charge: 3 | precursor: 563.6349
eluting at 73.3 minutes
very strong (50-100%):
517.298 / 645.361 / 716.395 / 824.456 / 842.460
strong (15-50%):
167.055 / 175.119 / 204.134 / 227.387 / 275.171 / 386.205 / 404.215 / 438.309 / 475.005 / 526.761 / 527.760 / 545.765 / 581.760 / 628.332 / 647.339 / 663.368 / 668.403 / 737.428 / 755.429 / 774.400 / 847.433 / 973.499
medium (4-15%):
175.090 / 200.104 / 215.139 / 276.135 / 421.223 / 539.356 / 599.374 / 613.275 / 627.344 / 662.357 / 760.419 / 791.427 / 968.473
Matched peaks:
* 204.134 = y(2) +GK
* 275.171 = y(3) +A
* 404.215 = y(4) +E
* 517.298 = y(5) +L
* 645.361 = y(6) +Q
* 716.395 = y(7) +A
* 847.433 = y(8) +M
* 438.309 = b(4)
* 539.356 = b(5) +T
* 668.403 = b(6) +E
* 755.429 = b(7) +S
* 842.460 = b(8) +S
* 973.499 = b(9) +M
* 386.205 = y(4)-18
* 627.344 = y(6)-18
* 628.332 = y(6)-17
* 737.428 = b(7)-18
* 824.456 = b(8)-18
* 200.104 = int(AQ)
* 215.139 = int(IT)
Call: KPVITESSMAQLEAGK
Certainty: 99%
PTMs: none
Formula: C72H125N19O25S
Error: +0.8 ppm
Protein: Large ribosomal subunit protein uL23 (rplW, Q04MN4)
Residues: 9-24
Neutral mass: 1687.883 Da

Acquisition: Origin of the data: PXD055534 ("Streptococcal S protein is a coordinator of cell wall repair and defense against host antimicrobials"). The sample was sourced from Streptococcus pneumoniae D39. The enzyme used for digestion was trypsin. The instrument in this experiment was Orbitrap Exploris 480.